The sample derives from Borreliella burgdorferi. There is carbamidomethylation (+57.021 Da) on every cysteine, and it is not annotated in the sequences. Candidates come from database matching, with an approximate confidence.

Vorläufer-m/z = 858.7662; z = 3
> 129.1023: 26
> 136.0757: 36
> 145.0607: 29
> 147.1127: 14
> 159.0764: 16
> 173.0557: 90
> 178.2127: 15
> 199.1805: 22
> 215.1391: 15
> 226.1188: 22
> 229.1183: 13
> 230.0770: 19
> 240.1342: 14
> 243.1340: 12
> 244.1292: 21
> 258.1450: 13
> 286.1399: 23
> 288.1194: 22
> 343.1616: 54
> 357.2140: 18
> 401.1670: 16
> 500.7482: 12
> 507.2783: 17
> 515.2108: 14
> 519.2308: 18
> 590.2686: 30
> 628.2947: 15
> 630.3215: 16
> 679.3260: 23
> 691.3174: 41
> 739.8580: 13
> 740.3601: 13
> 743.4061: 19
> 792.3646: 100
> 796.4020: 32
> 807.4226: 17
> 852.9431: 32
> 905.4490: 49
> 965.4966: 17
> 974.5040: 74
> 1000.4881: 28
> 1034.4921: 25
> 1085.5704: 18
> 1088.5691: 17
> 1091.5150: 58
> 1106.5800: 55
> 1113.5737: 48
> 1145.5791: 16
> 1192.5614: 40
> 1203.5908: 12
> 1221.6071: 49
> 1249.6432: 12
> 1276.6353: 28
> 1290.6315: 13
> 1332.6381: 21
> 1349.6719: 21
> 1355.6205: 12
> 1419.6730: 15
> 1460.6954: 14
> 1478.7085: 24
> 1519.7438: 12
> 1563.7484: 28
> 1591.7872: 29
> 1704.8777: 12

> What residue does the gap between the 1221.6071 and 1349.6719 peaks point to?
That is a gap of 128.0648, so it matches glutamine (Q) (residue mass 128.0586).

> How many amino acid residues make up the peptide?
The peptide is 24 residues long.

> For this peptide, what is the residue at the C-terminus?
Lysine, i.e. K.

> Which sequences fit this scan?
#1 [+42.0106]-EIDNIGSVILEQDGNKKGDTTASK: 0.99

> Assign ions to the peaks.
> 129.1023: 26 y1-H2O+
> 136.0757: 36 ?
> 145.0607: 29 ?
> 147.1127: 14 y1+
> 159.0764: 16 ?
> 173.0557: 90 ?
> 178.2127: 15 ?
> 199.1805: 22 ?
> 215.1391: 15 ?
> 226.1188: 22 internal-GSV-H2O
> 229.1183: 13 ?
> 230.0770: 19 ?
> 240.1342: 14 internal-IGS-H2O
> 243.1340: 12 ?
> 244.1292: 21 internal-GSV
> 258.1450: 13 internal-IGS
> 286.1399: 23 ?
> 288.1194: 22 ?
> 343.1616: 54 internal-IDN
> 357.2140: 18 internal-IGSV
> 401.1670: 16 ?
> 500.7482: 12 ?
> 507.2783: 17 y5+
> 515.2108: 14 ?
> 519.2308: 18 ?
> 590.2686: 30 ?
> 628.2947: 15 ?
> 630.3215: 16 ?
> 679.3260: 23 y7+
> 691.3174: 41 ?
> 739.8580: 13 y14++
> 740.3601: 13 y14++ isotope
> 743.4061: 19 ?
> 792.3646: 100 ?
> 796.4020: 32 y15++
> 807.4226: 17 y8+
> 852.9431: 32 y16++
> 905.4490: 49 ?
> 965.4966: 17 b9-H2O+
> 974.5040: 74 y19++
> 1000.4881: 28 ?
> 1034.4921: 25 ?
> 1085.5704: 18 ?
> 1088.5691: 17 y11-H2O+
> 1091.5150: 58 ?
> 1106.5800: 55 y11+
> 1113.5737: 48 ?
> 1145.5791: 16 y22++
> 1192.5614: 40 ?
> 1203.5908: 12 y12-H2O+
> 1221.6071: 49 y12+
> 1249.6432: 12 ?
> 1276.6353: 28 ?
> 1290.6315: 13 ?
> 1332.6381: 21 y13-NH3+
> 1349.6719: 21 y13+
> 1355.6205: 12 ?
> 1419.6730: 15 ?
> 1460.6954: 14 y14-H2O+
> 1478.7085: 24 y14+
> 1519.7438: 12 ?
> 1563.7484: 28 ?
> 1591.7872: 29 y15+
> 1704.8777: 12 y16+

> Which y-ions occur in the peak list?
y1, y5, y7, y8, y11, y12, y13, y14, y15, y16, y19 and y22.

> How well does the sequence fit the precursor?
A theoretical m/z of 858.7680 puts the error at -2.1 ppm.